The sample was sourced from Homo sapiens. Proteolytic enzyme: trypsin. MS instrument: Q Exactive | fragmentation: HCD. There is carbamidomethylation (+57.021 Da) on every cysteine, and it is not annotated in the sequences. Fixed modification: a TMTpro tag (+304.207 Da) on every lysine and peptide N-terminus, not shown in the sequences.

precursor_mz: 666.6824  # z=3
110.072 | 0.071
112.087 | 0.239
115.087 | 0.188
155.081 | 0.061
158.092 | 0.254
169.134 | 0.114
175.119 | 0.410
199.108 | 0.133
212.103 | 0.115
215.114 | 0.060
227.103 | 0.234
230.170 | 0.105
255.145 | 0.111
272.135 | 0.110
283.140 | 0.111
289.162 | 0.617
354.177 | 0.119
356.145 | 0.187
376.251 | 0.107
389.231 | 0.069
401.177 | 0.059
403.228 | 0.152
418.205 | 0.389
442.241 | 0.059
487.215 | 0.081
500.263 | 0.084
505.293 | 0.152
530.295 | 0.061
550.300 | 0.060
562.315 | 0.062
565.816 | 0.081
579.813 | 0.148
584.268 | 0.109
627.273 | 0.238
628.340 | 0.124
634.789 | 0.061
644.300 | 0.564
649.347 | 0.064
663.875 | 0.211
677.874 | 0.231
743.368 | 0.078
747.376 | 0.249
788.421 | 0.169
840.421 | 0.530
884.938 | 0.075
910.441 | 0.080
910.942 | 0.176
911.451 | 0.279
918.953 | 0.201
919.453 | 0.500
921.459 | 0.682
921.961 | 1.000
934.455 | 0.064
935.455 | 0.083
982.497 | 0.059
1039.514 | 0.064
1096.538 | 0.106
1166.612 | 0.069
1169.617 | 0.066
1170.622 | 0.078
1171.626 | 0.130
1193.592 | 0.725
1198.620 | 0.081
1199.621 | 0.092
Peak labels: y1 +R 175.119, y3 +GG 289.162, y4 +E 418.205, y6 +PE 644.300, y7 +V 743.368, y8 +P 840.421, y9 +A 911.451, y10 +A 982.497, y11 +G 1039.514, y12 +G 1096.538, y13 +P 1193.592, y16++ +GSR 747.376, b1 +A 376.251, b2 +E 505.293, b3 +G 562.315, b4 +S 649.347, b5++ +R 403.228, b10++ 579.813, b11++ +P 628.340, b12++ +V 677.874, y1-NH3 158.092, y2-NH3 215.114, y3-NH3 272.135, y4-NH3 401.177, y6-NH3 627.273, b5-NH3 788.421, b8-NH3++ 500.263, PG internal 155.081, PE-CO internal 199.108, PGG internal 212.103, PE internal 227.103, PGGA internal 283.140, PGGAA internal 354.177, PEE internal 356.145, immonium R-NH3 112.087
Best candidate: AEGSRPGGAAPVPEEGGR
Certainty: 0.99
Not ruled out: none close
Chemical formula: C77[13C]7H137N25[15N]2O29
Theoretical neutral mass: 1997.0251 Da
Precursor error: +0.1 ppm
Intensity explained: 60%
Protein: Ras-related protein Rab-34, isoform NARR (RAB34, P0DI83)
Residues whose order the peaks leave open: P13-E14